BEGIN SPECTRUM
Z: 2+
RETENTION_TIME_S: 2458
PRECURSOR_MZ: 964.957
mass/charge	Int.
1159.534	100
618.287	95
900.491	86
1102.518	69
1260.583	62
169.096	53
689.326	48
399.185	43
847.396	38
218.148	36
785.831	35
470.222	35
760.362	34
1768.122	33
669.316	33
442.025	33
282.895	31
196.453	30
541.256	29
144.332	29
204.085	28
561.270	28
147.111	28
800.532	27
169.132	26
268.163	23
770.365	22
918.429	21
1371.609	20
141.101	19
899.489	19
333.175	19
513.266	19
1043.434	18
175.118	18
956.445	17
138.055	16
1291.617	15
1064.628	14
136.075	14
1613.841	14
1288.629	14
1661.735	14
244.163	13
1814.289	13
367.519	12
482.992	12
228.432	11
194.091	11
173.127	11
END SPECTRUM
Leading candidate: APVSDAQTGPSASAAGPMDAK (99%)
Mods: none
Formula: C79H129N23O31S
Intensity explained: 61%
Cleavages seen: 16 of 20
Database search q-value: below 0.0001
From protein: Lysine-specific histone demethylase (KDM1A, A0A671V9X6)
Location: 56-76
Taxon: Sparus aurata
Ion assignments: 147.111 is y1 | 218.148 is y2 | 333.175 is y3 | 561.270 is y5 | 618.287 is y6 | 689.326 is y7 | 760.362 is y8 | 847.396 is y9 | 918.429 is y10 | 1102.518 is y12 | 1159.534 is y13 | 1260.583 is y14 | 1661.735 is y18 | 169.096 is b2 | 268.163 is b3 | 470.222 is b5 | 541.256 is b6 | 669.316 is b7 | 770.365 is b8 | 1371.609 is y15-NH3 | 141.101 is a2 | 513.266 is a6 | 956.445 is precursor-NH3++ | 399.185 is PVSD internal

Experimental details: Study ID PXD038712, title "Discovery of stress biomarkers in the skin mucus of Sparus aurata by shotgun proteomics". This one is from Sparus aurata. Recorded for this sample: material: skin mucus; treatment: hypoxia. Digestion: trypsin. Mass spectrometer: Q Exactive.